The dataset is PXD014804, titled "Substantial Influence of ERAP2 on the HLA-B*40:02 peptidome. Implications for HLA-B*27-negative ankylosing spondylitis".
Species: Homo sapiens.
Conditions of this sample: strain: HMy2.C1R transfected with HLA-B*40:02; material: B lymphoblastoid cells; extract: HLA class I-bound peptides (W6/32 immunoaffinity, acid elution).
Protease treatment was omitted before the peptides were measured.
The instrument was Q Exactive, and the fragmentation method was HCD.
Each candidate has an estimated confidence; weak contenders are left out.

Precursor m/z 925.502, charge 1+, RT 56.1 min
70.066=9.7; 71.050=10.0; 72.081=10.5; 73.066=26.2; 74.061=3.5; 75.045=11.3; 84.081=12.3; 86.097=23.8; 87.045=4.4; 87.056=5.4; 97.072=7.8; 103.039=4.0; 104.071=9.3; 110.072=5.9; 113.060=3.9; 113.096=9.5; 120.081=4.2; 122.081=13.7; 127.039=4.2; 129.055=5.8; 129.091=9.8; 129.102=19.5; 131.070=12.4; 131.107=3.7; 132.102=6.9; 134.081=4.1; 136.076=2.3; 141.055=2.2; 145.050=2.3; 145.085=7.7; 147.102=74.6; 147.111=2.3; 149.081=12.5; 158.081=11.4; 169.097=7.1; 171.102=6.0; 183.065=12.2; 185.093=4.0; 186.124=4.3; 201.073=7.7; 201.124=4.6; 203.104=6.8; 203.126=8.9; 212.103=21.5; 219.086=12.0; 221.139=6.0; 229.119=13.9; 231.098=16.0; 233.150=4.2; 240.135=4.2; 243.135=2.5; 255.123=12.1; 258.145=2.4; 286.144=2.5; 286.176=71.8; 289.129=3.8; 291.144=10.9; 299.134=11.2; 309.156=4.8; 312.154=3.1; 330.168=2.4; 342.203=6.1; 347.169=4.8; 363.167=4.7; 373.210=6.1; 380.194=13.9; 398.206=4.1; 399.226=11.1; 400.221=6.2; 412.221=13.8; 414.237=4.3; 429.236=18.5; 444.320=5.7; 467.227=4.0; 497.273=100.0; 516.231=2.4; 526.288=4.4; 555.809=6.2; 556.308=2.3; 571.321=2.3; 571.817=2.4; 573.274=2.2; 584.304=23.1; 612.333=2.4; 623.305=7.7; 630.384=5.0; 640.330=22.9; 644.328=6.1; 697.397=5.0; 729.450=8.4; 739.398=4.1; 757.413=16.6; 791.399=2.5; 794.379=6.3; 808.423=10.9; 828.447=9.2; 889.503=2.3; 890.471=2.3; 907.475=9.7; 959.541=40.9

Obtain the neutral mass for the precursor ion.
924.495 Da [(m/z − 1.00728) × 1].

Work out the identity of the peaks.
286.176: y3 +PAV
400.221: y4 +N
497.273: y5 +P
584.304: y6 +S
229.119: b2 +VE
342.203: b3 +I
429.236: b4 +S
526.288: b5 +P
640.330: b6 +N
808.423: b8 +PA
623.305: b6-NH3
791.399: b8-NH3
201.124: a2
612.333: a6
299.134: internal SPN
309.156: internal PNP
312.154: internal EIS-H2O
330.168: internal EIS
380.194: internal PNPA
412.221: internal ISPN
70.066: immonium P
72.081: immonium V
86.097: immonium L/I
87.056: immonium N

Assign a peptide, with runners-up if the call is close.
VEISPNPAV
Confidence: 0.99
Other contenders: none in contention

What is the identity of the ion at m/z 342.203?
The ion b3 accounts for m/z 342.203: the first 3 residues (VEI), charge 1+.

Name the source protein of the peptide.
Disintegrin and metalloproteinase domain-containing protein 15 (ADAM15, Q13444), residues 271 to 279.

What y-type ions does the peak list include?
y3, y4, y5 and y6.